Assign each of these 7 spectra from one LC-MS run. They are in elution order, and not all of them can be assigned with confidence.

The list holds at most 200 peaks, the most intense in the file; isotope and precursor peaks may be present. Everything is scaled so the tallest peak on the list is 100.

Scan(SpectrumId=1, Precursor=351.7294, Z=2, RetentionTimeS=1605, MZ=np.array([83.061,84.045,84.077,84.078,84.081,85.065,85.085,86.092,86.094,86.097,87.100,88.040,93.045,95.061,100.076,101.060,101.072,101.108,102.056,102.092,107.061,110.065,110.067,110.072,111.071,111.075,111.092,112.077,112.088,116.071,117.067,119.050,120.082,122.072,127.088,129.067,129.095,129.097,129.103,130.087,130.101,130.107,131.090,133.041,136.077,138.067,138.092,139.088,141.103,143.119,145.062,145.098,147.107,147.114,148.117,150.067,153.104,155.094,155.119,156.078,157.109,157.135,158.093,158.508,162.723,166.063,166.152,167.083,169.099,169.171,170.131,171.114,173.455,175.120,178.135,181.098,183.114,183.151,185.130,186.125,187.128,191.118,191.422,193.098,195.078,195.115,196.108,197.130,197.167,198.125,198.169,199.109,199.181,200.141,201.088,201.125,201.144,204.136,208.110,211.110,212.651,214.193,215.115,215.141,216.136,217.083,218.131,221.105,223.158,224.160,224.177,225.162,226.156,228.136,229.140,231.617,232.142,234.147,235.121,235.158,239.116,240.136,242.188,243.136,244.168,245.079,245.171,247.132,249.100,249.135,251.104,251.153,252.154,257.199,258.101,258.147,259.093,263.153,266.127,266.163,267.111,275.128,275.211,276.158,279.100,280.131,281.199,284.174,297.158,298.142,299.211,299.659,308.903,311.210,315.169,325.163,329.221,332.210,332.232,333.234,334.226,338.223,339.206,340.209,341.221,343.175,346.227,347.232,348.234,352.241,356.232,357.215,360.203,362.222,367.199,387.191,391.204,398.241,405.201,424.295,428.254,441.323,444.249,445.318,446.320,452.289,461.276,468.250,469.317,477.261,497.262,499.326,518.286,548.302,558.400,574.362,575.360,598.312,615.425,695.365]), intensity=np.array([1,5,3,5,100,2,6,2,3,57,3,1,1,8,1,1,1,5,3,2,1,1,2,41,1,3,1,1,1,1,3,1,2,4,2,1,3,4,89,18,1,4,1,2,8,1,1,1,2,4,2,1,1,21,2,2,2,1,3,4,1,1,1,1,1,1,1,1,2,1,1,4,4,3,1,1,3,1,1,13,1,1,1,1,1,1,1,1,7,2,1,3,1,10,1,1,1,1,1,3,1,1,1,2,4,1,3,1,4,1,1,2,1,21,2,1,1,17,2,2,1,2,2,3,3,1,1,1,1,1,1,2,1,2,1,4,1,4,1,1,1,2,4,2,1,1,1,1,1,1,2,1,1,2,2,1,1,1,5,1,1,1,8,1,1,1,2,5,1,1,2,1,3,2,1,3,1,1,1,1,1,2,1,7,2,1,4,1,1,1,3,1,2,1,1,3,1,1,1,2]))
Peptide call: SGILGKK (55%)
Peak identities: 84.081 = imm. K-NH3, 85.085 = imm. K-NH3 isotope, 86.097 = imm. L/I, 87.100 = imm. L/I isotope, 101.108 = imm. K, 117.067 = a2, 129.103 = y1-H2O, 130.087 = y1-NH3, 130.107 = y1-H2O isotope, 131.090 = y1-NH3 isotope, 145.062 = b2, 147.114 = y1, 148.117 = y1 isotope, 240.136 = b3-H2O, 257.199 = y2-H2O, 258.147 = b3, 275.211 = y2, 332.232 = y3, 333.234 = y3 isotope, 428.254 = b5, 445.318 = y4, 446.320 = y4 isotope, 558.400 = y5, 615.425 = y6

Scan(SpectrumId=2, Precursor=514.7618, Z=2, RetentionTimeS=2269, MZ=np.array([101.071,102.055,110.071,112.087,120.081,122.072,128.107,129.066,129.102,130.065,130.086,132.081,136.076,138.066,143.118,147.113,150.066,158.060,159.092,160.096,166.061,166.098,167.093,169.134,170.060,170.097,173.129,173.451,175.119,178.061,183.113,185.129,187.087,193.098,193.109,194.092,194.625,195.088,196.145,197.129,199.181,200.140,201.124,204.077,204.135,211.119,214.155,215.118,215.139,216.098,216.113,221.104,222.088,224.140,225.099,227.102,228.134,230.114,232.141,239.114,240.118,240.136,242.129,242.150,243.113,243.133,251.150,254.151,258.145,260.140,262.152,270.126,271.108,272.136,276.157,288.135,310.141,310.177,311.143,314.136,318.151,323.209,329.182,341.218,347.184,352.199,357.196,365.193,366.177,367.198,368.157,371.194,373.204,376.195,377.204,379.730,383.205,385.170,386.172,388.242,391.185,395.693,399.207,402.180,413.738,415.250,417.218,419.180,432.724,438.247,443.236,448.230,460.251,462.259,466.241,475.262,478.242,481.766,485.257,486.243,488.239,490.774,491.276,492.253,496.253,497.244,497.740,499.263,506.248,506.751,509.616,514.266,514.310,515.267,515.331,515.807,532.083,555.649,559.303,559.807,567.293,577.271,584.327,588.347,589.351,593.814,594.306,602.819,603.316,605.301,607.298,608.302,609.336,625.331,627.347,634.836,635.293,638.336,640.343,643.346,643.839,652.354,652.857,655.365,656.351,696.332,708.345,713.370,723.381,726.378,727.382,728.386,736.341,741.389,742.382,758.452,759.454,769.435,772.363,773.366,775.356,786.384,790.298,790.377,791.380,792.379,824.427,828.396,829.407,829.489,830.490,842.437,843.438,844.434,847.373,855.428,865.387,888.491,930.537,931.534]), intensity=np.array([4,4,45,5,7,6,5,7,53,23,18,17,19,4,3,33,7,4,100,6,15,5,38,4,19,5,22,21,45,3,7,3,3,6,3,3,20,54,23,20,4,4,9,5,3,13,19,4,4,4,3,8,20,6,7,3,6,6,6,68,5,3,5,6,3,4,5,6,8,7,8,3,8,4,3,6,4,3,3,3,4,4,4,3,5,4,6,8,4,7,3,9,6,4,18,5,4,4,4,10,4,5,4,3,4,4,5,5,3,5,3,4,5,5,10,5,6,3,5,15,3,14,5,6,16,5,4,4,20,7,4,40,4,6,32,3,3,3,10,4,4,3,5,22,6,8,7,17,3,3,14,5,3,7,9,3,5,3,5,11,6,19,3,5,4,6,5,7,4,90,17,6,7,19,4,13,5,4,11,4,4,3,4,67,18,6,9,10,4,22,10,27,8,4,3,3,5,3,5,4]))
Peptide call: WTNLHTEK (85%)
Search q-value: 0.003
Peak identities: 102.055 = imm. E, 110.071 = imm. H, 129.102 = y1-H2O, 130.086 = y1-NH3, 147.113 = y1, 159.092 = imm. W, 160.096 = imm. W isotope, 258.145 = y2-H2O, 260.140 = a2, 270.126 = b2-H2O, 276.157 = y2, 288.135 = b2, 318.151 = b5-NH3^2, 329.182 = internal-TNL, 352.199 = internal-LHT, 365.193 = internal-NLH, 368.157 = internal-HTE, 377.204 = y3, 402.180 = b3, 466.241 = internal-TNLH, 496.253 = y4-H2O, 506.248 = parent-NH3^2, 506.751 = parent-NH3^2 isotope, 609.336 = y5-H2O, 627.347 = y5, 635.293 = b5-NH3, 723.381 = y6-H2O, 736.341 = b6-NH3, 741.389 = y6, 824.427 = y7-H2O, 842.437 = y7, 843.438 = y7 isotope, 844.434 = y7 2nd isotope, 865.387 = b7-NH3

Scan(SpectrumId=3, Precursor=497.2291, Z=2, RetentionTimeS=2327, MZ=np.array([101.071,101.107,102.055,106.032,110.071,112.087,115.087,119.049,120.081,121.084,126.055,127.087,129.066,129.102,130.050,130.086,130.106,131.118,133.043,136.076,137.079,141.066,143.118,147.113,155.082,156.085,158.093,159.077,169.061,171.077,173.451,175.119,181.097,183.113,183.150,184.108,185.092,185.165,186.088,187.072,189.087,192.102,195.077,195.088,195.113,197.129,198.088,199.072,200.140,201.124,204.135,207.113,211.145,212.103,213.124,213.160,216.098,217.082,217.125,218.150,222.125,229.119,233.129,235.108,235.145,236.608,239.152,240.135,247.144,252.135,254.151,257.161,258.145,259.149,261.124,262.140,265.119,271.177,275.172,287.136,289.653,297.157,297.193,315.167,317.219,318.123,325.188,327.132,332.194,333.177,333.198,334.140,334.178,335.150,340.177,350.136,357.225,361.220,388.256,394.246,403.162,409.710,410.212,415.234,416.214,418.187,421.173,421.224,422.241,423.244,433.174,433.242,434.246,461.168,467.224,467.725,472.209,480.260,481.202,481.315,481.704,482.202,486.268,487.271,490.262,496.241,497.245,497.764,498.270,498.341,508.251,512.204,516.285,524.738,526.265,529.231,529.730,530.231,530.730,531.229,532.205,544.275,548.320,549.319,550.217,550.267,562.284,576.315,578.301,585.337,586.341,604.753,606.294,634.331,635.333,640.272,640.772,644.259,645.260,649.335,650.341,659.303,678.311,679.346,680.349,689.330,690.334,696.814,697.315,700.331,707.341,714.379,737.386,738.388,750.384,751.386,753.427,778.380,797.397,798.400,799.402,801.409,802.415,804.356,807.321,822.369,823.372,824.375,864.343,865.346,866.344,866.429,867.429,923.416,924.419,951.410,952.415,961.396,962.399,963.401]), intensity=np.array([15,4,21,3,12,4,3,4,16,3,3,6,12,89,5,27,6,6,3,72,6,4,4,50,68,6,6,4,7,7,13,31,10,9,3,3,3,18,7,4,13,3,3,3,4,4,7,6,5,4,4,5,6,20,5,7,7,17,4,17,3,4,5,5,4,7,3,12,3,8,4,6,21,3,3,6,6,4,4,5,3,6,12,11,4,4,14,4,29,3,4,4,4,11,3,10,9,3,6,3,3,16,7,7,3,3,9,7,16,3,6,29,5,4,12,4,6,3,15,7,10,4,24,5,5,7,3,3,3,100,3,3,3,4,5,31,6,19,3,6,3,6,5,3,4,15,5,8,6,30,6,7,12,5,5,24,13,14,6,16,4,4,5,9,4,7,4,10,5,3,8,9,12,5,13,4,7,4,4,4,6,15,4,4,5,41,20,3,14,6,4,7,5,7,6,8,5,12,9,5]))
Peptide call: TGQKEDC[Carbamidomethyl]R (60%)
Peak identities: 101.071 = imm. Q, 101.107 = imm. K, 102.055 = imm. E, 112.087 = imm. R-NH3, 133.043 = imm. C(cam), 141.066 = b2-H2O, 158.093 = y1-NH3, 159.077 = b2, 175.119 = y1, 287.136 = b3, 318.123 = y2-NH3, 335.150 = y2, 415.234 = b4, 418.187 = y6^2, 526.265 = b5-H2O, 544.275 = b5, 659.303 = b6
Probably mixed in: KESFDAVAK, charge 2, m/z 497.76; its peaks: 147.113 = y1, 218.150 = y2, 258.145 = b2, 317.219 = y3, 388.256 = y4, 678.311 = b6, 737.386 = y7, 866.429 = y8

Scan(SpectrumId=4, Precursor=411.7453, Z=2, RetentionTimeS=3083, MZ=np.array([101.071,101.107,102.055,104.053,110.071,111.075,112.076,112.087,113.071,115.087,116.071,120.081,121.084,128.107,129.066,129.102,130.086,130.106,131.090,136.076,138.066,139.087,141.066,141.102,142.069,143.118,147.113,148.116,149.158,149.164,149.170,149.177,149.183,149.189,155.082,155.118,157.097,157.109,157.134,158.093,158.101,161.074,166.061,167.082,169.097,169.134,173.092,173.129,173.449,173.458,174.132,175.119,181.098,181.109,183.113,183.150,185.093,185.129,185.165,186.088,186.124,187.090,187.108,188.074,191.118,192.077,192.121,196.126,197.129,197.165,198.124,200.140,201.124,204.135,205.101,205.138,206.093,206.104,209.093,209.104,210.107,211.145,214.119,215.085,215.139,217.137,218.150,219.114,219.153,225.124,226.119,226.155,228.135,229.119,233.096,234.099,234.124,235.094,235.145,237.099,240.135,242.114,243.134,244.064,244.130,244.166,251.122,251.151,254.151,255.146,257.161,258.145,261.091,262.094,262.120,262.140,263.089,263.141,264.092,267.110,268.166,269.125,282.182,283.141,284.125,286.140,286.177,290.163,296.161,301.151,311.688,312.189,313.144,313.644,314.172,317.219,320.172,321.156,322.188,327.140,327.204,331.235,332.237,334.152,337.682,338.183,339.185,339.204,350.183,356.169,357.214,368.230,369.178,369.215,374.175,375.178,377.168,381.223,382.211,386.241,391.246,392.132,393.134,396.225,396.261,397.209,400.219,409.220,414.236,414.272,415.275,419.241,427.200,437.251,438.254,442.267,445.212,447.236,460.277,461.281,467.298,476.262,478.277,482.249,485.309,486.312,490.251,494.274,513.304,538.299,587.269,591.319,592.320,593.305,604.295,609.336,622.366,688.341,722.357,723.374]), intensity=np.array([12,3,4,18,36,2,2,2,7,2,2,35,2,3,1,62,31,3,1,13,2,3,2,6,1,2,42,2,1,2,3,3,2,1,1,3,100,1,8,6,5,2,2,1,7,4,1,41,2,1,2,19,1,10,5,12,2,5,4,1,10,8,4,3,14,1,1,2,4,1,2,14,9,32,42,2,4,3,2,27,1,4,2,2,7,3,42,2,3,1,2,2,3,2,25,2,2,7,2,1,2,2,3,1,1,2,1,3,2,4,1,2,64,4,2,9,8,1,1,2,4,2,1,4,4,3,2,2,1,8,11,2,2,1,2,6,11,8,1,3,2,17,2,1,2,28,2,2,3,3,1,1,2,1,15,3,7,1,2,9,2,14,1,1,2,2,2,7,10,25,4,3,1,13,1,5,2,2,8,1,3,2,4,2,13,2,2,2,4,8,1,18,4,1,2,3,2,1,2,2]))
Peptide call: GISKVYR (25%)
Peak identities: 101.107 = imm. K, 112.087 = imm. R-NH3, 136.076 = imm. Y, 143.118 = a2, 157.109 = y1-H2O, 158.093 = y1-NH3, 175.119 = y1, 240.135 = b3-H2O, 258.145 = b3, 320.172 = y2-H2O, 321.156 = y2-NH3, 338.183 = y2, 339.185 = y2 isotope, 368.230 = b4-H2O, 369.215 = b4-NH3, 386.241 = b4, 419.241 = y3-H2O, 437.251 = y3, 438.254 = y3 isotope, 467.298 = b5-H2O, 485.309 = b5, 486.312 = b5 isotope

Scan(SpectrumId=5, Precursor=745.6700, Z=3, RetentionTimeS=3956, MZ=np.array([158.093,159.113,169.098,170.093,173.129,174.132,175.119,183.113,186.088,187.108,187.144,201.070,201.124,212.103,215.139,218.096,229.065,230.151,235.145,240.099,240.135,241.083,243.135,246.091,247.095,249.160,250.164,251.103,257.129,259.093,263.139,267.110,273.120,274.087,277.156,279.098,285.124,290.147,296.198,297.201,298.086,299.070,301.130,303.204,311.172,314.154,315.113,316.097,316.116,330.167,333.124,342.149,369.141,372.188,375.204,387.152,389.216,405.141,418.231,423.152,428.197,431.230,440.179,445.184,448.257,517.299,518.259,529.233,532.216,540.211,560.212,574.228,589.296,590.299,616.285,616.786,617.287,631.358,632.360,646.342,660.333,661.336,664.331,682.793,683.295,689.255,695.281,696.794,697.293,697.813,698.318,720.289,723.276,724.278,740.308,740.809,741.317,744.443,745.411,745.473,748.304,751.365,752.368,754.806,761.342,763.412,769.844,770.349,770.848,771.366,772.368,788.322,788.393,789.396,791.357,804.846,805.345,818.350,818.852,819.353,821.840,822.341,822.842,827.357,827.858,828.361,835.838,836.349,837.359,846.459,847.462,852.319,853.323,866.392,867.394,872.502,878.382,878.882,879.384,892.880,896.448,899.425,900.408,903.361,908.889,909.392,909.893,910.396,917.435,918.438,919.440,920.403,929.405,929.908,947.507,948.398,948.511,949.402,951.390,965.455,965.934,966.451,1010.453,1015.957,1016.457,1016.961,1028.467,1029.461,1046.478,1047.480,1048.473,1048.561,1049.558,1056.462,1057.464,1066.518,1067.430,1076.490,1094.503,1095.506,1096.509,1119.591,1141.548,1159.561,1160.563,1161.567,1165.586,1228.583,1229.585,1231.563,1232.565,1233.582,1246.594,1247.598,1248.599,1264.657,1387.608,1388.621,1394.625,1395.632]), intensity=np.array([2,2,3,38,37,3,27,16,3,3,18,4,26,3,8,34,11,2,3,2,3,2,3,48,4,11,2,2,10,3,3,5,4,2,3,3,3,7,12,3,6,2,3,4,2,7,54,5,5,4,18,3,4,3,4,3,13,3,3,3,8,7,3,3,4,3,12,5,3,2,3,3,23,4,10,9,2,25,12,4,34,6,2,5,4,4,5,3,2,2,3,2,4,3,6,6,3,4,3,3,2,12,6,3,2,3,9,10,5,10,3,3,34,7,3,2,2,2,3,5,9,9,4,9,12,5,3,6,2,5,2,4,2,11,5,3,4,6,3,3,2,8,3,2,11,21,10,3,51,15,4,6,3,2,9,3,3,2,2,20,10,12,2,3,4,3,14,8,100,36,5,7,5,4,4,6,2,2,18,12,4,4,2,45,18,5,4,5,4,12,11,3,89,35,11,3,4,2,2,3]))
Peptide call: unidentified
Some peaks fit a peptide that may have been co-isolated: NMSIEEQAAEVDR, charge 2, m/z 746.34; its peaks: 175.119 = y1, 246.091 = b2, 290.147 = y2, 333.124 = b3, 389.216 = y3, 518.259 = y4, 589.296 = y5, 660.333 = y6, 788.393 = y7, 917.435 = y8, 1046.478 = y9, 1159.561 = y10, 1246.594 = y11

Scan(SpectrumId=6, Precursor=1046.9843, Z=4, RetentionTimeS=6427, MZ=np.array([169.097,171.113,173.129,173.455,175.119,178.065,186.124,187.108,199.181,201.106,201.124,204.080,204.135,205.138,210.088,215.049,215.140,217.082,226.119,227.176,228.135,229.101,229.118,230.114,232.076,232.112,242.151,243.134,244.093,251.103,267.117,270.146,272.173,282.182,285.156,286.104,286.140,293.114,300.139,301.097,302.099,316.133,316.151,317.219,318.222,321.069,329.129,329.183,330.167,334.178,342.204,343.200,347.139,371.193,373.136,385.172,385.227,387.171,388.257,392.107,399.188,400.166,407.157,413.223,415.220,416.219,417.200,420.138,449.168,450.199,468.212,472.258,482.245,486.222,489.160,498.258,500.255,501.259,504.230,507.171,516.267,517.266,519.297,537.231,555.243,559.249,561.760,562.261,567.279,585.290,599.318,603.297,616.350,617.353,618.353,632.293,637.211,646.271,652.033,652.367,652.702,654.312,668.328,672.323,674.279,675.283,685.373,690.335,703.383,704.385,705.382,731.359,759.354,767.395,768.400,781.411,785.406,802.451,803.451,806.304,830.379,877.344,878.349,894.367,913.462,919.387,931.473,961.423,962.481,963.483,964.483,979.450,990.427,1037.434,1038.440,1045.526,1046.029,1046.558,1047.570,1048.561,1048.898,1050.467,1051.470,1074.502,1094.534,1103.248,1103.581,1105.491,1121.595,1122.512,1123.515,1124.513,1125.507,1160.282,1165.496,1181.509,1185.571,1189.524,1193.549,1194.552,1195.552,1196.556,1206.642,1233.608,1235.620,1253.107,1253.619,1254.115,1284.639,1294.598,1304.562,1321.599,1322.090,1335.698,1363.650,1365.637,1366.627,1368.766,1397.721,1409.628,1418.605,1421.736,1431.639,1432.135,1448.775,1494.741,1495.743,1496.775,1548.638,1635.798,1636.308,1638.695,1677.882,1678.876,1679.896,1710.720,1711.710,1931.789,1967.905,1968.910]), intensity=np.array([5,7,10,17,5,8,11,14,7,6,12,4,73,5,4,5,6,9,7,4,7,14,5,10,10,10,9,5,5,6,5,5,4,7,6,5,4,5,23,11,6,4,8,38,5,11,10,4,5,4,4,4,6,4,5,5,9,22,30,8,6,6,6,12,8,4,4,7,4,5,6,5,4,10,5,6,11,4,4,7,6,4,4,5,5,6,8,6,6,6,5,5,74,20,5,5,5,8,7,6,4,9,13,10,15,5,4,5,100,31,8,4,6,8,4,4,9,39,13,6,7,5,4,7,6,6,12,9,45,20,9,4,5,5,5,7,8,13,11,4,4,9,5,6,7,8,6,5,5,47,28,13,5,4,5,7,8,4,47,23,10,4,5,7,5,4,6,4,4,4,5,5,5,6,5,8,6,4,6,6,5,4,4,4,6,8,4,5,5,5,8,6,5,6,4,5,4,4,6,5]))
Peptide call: not identified

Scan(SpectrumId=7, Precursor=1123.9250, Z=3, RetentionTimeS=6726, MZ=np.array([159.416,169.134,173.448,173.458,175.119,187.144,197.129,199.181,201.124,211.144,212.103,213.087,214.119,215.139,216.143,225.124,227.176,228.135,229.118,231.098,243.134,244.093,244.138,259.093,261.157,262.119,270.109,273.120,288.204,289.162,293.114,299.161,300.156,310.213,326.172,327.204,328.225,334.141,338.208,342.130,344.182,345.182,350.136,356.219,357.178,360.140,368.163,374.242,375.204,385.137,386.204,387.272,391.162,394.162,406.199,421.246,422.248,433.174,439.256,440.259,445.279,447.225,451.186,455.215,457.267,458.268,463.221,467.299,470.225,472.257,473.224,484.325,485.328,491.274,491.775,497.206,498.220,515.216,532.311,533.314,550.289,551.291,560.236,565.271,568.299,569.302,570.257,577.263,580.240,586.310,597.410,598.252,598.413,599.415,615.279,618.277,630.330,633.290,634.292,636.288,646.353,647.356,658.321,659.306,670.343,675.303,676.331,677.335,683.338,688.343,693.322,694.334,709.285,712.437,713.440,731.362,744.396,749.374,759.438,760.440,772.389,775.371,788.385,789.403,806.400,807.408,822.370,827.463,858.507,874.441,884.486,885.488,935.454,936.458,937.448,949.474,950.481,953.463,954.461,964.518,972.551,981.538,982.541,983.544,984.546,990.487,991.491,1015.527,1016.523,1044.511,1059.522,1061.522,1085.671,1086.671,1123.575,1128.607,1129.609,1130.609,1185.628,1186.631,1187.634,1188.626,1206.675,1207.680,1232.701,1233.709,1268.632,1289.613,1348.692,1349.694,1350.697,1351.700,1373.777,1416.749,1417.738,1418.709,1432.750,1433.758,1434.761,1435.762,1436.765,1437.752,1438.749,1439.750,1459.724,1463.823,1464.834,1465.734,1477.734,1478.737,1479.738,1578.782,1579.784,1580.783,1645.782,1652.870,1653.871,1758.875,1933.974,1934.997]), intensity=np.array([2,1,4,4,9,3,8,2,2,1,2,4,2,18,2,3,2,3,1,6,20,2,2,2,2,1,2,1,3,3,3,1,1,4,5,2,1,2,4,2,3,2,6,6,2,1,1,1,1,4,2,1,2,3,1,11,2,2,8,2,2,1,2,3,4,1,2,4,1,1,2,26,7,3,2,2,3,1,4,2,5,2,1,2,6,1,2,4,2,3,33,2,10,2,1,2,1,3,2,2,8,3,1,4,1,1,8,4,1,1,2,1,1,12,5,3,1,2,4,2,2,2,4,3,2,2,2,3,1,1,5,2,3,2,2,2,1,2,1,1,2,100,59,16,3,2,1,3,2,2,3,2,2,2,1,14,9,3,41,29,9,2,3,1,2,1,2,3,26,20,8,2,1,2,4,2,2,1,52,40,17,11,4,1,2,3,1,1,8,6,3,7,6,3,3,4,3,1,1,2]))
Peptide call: unknown

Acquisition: This sample is of Fusobacterium nucleatum subsp. nucleatum ATCC 23726 origin. Recorded for this sample: strain: ATCC 23726; material: cells; genome: NZ_CP028109.1. Protein cleavage by trypsin. Which instrument and fragmentation? Orbitrap Fusion and HCD.